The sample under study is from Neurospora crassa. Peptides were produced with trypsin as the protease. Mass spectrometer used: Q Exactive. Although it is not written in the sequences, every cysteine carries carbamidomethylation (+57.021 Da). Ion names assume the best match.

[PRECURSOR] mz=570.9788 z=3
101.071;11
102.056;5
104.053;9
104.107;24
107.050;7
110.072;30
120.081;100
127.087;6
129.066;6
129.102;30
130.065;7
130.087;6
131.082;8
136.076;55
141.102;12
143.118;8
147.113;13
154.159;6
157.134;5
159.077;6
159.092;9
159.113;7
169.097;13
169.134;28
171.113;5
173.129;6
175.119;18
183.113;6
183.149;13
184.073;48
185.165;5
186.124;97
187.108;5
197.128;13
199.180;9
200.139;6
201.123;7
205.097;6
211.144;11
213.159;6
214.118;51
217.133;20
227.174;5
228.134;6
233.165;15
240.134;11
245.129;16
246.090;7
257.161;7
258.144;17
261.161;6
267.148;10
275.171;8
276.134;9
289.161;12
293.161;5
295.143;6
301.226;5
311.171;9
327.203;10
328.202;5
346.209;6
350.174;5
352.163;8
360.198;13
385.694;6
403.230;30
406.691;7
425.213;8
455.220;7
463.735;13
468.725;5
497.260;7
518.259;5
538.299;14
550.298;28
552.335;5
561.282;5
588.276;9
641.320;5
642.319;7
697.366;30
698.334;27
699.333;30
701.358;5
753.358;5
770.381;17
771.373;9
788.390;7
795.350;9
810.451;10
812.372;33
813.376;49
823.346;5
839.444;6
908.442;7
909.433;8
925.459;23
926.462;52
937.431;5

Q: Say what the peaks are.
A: 147.113: y1; 275.171: y2; 346.209: y3; 403.230: y4; 550.298: y5; 697.366: y6; 810.451: y7; 211.144: b2; 538.299: b5; 701.358: b6; 788.390: b7; 129.102: y1-H2O; 130.087: y1-NH3; 257.161: y2-H2O; 258.144: y2-NH3; 770.381: b7-H2O; 771.373: b7-NH3; 183.149: a2; 276.134: internal FGA; 311.171: internal PVN; 352.163: internal FFG; 425.213: internal PVNN; 588.276: internal PVNNY; 101.071: imm(Q); 120.081: imm(F); 136.076: imm(Y)

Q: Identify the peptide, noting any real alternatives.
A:
1) IPVNNYSLLFFGAQK | very high

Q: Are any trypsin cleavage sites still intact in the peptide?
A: Missed cleavages: none.

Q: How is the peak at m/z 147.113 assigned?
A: The peak at m/z 147.113 is y1: the last residue (K), charge 1+.

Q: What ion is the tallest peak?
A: Peak m/z 120.081 -> imm(F): the immonium ion of phenylalanine.